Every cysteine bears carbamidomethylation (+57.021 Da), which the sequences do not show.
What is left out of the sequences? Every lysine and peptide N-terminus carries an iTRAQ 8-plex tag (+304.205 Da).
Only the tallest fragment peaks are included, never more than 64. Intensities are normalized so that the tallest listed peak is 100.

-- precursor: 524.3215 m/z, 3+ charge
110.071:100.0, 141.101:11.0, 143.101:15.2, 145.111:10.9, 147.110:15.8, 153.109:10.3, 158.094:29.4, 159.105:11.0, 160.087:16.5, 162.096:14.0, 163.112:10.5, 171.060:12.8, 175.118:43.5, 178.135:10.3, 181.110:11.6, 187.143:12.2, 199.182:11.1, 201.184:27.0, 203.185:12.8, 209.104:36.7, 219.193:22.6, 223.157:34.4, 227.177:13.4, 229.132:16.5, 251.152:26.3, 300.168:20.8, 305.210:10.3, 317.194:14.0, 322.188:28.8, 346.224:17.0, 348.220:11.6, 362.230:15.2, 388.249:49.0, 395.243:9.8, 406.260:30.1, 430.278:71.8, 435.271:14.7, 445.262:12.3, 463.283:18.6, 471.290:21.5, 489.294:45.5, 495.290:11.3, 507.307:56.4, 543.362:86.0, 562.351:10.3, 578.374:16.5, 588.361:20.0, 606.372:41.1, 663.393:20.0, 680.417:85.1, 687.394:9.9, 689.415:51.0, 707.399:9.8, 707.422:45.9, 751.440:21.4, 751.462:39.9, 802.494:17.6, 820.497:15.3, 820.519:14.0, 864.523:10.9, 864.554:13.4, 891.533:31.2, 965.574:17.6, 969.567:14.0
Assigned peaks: 175.12 y1 +R | 317.19 y3 +AA | 430.28 y4 +L | 543.36 y5 +L | 680.42 y6 +H | 751.46 y7 +A | 864.55 y8 +L | 965.57 y9 +T | 406.26 b1 +T | 507.31 b2 +T | 606.37 b3 +V | 707.42 b4 +T | 820.52 b5 +L | 891.53 b6 +A | 158.09 y1-NH3 | 229.13 y2-NH3 | 300.17 y3-NH3 | 663.39 y6-NH3 | 489.29 b2-H2O | 588.36 b3-H2O | 689.42 b4-H2O | 802.49 b5-H2O | 562.35 b8-H2O²⁺ | 578.37 a3 | 199.18 LL-CO internal | 209.10 AH internal | 227.18 LL internal | 322.19 LAH internal | 435.27 LAHL internal | 110.07 immonium H | 305.21 cleaved tag
Hits: {"TTVTLAHLLAAR": 0.99}
Modified residues: only the fixed ones; Elemental formula: C63[13C]7H123N20[15N]O19; Calculated mass: 1569.9509 Da; Precursor error: -5.3 ppm; Intensity explained: 66%; Backbone bonds with an ion: 10 of 11; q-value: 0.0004; Order not shown by the fragments: none

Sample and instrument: The sample was sourced from Mus musculus. enzyme=trypsin. For these measurements the instrument was TripleTOF 5600.